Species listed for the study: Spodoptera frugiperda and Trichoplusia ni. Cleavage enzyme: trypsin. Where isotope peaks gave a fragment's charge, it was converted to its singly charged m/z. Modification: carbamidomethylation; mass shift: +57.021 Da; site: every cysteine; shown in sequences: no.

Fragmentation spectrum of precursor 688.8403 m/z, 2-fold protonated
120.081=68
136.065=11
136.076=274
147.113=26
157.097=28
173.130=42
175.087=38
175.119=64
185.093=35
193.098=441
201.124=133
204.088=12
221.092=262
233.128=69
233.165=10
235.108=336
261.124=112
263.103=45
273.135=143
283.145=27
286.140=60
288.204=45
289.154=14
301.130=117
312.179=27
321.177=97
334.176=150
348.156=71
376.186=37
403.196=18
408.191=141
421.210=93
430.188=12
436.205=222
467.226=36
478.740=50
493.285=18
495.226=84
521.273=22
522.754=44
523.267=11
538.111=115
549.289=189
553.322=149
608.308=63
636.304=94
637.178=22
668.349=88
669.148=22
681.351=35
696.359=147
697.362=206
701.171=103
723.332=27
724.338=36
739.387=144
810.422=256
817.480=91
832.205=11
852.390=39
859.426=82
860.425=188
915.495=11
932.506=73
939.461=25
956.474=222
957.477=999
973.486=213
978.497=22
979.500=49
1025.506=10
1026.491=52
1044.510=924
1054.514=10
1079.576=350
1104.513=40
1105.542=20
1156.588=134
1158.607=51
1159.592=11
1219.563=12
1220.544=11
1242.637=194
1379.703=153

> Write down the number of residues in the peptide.
12 amino acid residues.

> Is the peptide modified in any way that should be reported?
Yes, this peptide carries deamidation on N9.

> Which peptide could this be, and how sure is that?
GYISPYFIN[Deamidated]SSK
Est. probability: 99%
Other candidates: none

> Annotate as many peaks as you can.
  120.081 immonium F
  136.076 immonium Y
  147.113 y1+
  193.098 a2+
  221.092 b2+
  321.177 y3+
  334.176 b3+
  348.156 internal SPY
  376.186 internal FIN[Deamidated]
  403.196 b4-H2O+
  408.191 internal PYF
  421.210 b4+
  436.205 y4+
  478.740 y8++
  495.226 internal SPYF
  521.273 internal PYFI
  549.289 y5+
  636.304 internal PYFIN[Deamidated]
  696.359 y6+
  723.332 internal PYFIN[Deamidated]S
  859.426 y7+
  956.474 y8+
  1025.506 y9-H2O+
  1026.491 y9-NH3+
  1156.588 y10+

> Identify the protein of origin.
Heat shock protein 60 (Hsp60, A0A2H1WYZ7, Spodoptera frugiperda), residues 220 to 231; number of other genes with the same peptide: 2.

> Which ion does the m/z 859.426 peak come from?
That peak, m/z 859.426, is y7+: the last 7 residues (YFINSSK), charge 1+.